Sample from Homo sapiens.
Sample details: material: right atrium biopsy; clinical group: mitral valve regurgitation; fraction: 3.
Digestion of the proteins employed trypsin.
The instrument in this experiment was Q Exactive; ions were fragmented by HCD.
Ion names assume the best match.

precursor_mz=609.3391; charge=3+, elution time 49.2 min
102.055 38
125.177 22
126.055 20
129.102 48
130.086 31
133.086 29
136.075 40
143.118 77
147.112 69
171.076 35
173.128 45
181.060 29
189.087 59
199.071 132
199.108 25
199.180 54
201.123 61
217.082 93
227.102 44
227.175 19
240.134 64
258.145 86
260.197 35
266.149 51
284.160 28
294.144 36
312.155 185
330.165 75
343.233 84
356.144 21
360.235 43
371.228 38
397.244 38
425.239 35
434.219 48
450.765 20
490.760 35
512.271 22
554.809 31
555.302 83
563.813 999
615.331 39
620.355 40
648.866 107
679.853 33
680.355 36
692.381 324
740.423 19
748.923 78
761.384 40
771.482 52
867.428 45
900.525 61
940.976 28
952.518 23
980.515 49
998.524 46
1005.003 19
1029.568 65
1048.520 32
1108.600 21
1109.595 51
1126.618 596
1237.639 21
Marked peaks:
- 102.055: a1+
- 129.102: y1-H2O+
- 130.086: y1-NH3+
- 147.112: y1+
- 173.128: internal-SL-CO
- 189.087: a2+
- 199.071: b2-H2O+
- 199.108: internal-PE-CO
- 199.180: internal-LL-CO
- 201.123: internal-SL
- 217.082: b2+
- 227.102: internal-PE
- 227.175: internal-LL
- 240.134: internal-LSG-H2O
- 258.145: internal-LSG
- 260.197: y2+
- 312.155: b3-H2O+
- 330.165: b3+
- 356.144: internal-PEE
- 371.228: internal-LLSG
- 425.239: b4-H2O+
- 450.765: y7++
- 512.271: b5-H2O+
- 554.809: y9-H2O++
- 555.302: y9-NH3++
- 563.813: y9++
- 620.355: y10++
- 648.866: y11++
- 692.381: y12++
- 748.923: y13++
- 771.482: y6+
- 900.525: y7+
- 1029.568: y8+
- 1108.600: y9-H2O+
- 1109.595: y9-NH3+
- 1126.618: y9+
Ranked matches:
  ESLLSGIPEEQRLNLK (confidence 0.99)
Molecular formula: C79H136N22O27
Precursor error: +0.5 ppm
Explained intensity: 78%
Cleavages seen: 11 of 15
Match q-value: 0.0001
Organism: Homo sapiens
Stretches of unproven order: E1-S2, Q11-N14